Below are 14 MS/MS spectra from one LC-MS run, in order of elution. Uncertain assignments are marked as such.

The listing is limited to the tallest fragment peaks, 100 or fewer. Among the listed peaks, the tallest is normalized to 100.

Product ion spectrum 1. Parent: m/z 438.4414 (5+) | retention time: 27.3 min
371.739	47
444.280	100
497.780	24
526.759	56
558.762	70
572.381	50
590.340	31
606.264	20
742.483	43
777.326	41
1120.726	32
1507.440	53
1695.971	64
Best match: TVTTNHHGELENLGIKPSLK 60%
Annotation: 444.280 (y4); 572.381 (y5); 742.483 (y7); 371.739 (y7²⁺)

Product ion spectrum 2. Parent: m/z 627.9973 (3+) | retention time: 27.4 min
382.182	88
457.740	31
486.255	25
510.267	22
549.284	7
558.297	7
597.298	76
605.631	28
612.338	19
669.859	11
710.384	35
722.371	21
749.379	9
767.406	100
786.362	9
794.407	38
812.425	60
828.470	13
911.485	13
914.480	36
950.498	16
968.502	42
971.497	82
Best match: EATDKPVAVGFGISKPEH 90%
Elemental formula: C84H132N22O27
Precursor mass error: +3.6 ppm
Bond coverage: 7 of 17
Peptide ends: one end was not made by the enzyme
Annotation: 510.267 (y4); 597.298 (y5); 710.384 (y6); 767.406 (y7); 914.480 (y8); 457.740 (y8²⁺); 971.497 (y9); 486.255 (y9²⁺); 812.425 (b8); 911.485 (b9); 968.502 (b10); 558.297 (b11²⁺); 794.407 (b8-H2O); 950.498 (b10-H2O); 549.284 (b11-H2O²⁺)

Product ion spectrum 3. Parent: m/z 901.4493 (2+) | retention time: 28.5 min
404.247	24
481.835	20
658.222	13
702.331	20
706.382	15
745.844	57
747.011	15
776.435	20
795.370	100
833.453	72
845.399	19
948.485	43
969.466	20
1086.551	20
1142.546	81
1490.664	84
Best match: IVVSSC(pam)GHDGPFGATGVK 40%
Annotation: 404.247 (y4); 776.435 (y8); 833.453 (y9); 948.485 (y10); 1142.546 (y12); 702.331 (y14²⁺); 1490.664 (y15); 745.844 (y15²⁺); 795.370 (y16²⁺)

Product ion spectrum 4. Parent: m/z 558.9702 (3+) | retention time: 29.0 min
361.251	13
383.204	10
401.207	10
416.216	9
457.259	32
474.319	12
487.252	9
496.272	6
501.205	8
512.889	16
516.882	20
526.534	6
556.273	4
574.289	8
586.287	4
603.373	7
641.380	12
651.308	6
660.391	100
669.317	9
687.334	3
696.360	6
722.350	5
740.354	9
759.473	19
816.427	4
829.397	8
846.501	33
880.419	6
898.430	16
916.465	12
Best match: ENVKN(deam)TAASVGEITLK 50%; else EN(deam)VKNTAASVGEITLK 35%
The doubt is over which residue is modified.
Annotation (top candidate): 361.251 (y3); 603.373 (y5); 660.391 (y6); 759.473 (y7); 846.501 (y8); 586.287 (b5); 687.334 (b6); 829.397 (b8); 669.317 (b6-H2O); 740.354 (b7-H2O); 898.430 (b9-H2O); 401.207 (internal GEIT); 416.216 (internal KN(deam)TA)

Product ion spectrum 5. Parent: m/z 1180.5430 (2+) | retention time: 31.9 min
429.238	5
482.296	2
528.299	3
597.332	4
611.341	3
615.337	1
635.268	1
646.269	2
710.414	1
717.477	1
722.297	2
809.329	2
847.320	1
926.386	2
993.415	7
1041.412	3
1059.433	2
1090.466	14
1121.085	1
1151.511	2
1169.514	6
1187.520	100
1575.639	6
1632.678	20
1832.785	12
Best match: SLVEVSIGGESDPPPSSSGSGGDDK 90%
Elemental formula: C96H154N26O43
Precursor mass error: +2.2 ppm
Bond coverage: 11 of 24
Peptide ends: one end was not made by the enzyme
Annotation: 635.268 (y7); 722.297 (y8); 809.329 (y9); 993.415 (y11); 1090.466 (y12); 1187.520 (y13); 1575.639 (y17); 1632.678 (y18); 1832.785 (y20); 429.238 (b4); 528.299 (b5); 615.337 (b6); 1169.514 (y13-H2O); 597.332 (b6-H2O); 710.414 (b7-H2O)

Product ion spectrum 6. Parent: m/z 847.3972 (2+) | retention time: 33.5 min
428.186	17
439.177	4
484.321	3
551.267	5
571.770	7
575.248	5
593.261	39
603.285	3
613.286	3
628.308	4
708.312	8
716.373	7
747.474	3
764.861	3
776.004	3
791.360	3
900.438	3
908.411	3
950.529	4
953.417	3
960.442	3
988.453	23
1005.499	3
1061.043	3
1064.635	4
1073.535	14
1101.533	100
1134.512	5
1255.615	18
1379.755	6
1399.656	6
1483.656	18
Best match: LPDSFRPSSNPGTGDF 90%
Elemental formula: C74H108N20O26
Precursor mass error: +3.2 ppm
Bond coverage: 6 of 15
Peptide ends: one end was not made by the enzyme
Annotation: 439.177 (y4); 593.261 (y6); 1134.512 (y11); 1483.656 (y14); 716.373 (b6); 1101.533 (b10); 551.267 (b10²⁺); 1255.615 (b12); 628.308 (b12²⁺); 764.861 (b15²⁺); 575.248 (y6-H2O); 1073.535 (a10); 603.285 (internal PDSFR)

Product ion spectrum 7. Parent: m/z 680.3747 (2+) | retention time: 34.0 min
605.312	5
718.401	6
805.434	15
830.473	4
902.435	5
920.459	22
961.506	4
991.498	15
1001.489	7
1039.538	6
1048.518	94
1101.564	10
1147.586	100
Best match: VIVGADSLS(fo)TELK 60%; else VIVGADSLST(fo)ELK 25%
The doubt is over which residue is modified.
Annotation (top candidate): 605.312 (y5); 718.401 (y6); 805.434 (y7); 920.459 (y8); 991.498 (y9); 1048.518 (y10); 1147.586 (y11)

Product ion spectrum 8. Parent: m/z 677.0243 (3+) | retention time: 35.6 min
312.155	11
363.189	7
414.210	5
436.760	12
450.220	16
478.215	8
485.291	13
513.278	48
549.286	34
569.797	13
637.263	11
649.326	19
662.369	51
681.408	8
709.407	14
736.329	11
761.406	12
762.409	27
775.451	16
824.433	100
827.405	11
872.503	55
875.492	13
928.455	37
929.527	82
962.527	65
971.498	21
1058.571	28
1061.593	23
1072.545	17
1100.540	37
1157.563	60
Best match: RGEAVPVDFEGPILVC(cam)TR(me) 85%
Elemental formula: C89H145N25O27S
Precursor mass error: +2.4 ppm
Bond coverage: 11 of 17
Annotation: 450.220 (y3); 549.286 (y4); 662.369 (y5); 775.451 (y6); 872.503 (y7); 436.760 (y7²⁺); 929.527 (y8); 1058.571 (y9); 414.210 (b4); 513.278 (b5); 709.407 (b7); 824.433 (b8); 971.498 (b9); 1100.540 (b10); 1157.563 (b11); 681.408 (a7); 1072.545 (a10); 312.155 (internal PVD)

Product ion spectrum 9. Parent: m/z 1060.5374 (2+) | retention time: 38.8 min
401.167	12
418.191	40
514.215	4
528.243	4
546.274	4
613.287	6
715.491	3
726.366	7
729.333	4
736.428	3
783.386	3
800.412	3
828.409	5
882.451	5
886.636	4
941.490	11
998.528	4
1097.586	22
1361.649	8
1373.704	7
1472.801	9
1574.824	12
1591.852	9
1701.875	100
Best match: SKPETGEVIGVFESLQPSDT 90%
Elemental formula: C92H146N22O35
Precursor mass error: +13.3 ppm
Bond coverage: 7 of 19
Peptide ends: one end was not made by the enzyme
Annotation: 729.333 (b7); 828.409 (b8); 941.490 (b9); 998.528 (b10); 1097.586 (b11); 1373.704 (b13); 1701.875 (b16); 401.167 (y4-H2O); 800.412 (a8); 514.215 (internal PETGE); 613.287 (internal PETGEV)

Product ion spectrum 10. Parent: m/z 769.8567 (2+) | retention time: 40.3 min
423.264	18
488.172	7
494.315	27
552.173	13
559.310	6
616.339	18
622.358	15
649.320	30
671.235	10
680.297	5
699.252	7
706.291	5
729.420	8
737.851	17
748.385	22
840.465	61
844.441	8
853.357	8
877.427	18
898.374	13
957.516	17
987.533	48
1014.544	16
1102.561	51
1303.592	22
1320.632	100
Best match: AM(ox)W(diox)DFAFQALYK 90%
Elemental formula: C73H99N15O20S
Precursor mass error: +5.0 ppm
Bond coverage: 6 of 11
Annotation: 423.264 (y3); 622.358 (y5); 840.465 (y7); 987.533 (y8); 1102.561 (y9); 1320.632 (y10); 552.173 (b4); 699.252 (b5); 706.291 (b6-CH4SO); 853.357 (b7-CH4SO); 737.851 (p-CH4SO²⁺)

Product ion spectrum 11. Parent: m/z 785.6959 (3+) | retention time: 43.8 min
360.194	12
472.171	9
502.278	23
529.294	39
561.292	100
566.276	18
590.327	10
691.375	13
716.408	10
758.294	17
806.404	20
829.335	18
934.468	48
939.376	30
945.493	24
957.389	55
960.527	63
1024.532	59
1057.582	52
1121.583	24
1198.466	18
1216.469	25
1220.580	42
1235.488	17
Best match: DGVSFEVAQYNPPFTLPFM(ox)R + an aluminium ion in place of three protons (+23.958 Da) (site open) 35%
Annotation: 566.276 (y4); 1024.532 (y8); 1121.583 (y9); 561.292 (y9²⁺); 758.294 (b7); 829.335 (b8); 957.389 (b9); 502.278 (y4-CH4SO); 716.408 (y6-CH4SO); 960.527 (y8-CH4SO); 1057.582 (y9-CH4SO); 529.294 (y9-CH4SO²⁺); 939.376 (b9-H2O)

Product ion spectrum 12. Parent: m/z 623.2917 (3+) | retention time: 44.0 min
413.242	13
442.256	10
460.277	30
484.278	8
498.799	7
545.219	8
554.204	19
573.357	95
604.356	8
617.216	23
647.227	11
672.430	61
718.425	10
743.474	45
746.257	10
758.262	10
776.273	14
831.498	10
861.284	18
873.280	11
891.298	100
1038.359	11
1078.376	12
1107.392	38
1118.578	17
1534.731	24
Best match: SYGLSDEDFSAVIEALK with an aluminium ion in place of three protons (+23.958 Da); the site is not settled 90%
Annotation: 460.277 (y4); 573.357 (y5); 672.430 (y6); 743.474 (y7); 647.227 (b6); 776.273 (b7); 891.298 (b8); 1038.359 (b9); 758.262 (b7-H2O); 873.280 (b8-H2O); 1107.392 (b10-H2O); 413.242 (internal AVIE)

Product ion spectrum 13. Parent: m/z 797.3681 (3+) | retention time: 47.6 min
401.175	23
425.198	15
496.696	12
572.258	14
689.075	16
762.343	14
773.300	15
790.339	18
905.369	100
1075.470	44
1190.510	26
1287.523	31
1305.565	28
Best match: GIDDIMVSLAANDGIDW(diox)FDYK 40%
Annotation: 425.198 (y3); 790.339 (y5); 905.369 (y6); 1075.470 (y8); 1190.510 (y9); 773.300 (y5-NH3); 1287.523 (y10-NH3)

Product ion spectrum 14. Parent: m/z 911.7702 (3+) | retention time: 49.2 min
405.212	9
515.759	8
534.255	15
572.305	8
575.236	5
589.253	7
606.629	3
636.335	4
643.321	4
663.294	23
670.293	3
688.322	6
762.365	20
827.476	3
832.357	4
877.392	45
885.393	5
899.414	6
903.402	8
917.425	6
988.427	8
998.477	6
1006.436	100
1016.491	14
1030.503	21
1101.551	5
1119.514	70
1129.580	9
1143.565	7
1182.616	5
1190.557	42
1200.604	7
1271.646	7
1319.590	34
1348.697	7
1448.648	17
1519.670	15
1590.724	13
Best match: not identified

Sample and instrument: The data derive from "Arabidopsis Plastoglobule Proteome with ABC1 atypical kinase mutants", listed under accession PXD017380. Derived from Arabidopsis thaliana. Experimental condition: strain: Col-0; time: 2.5 weeks growth; medium: soil, 16 hour photoperiod. Peptides were generated by digestion with trypsin. The data come from Q Exactive.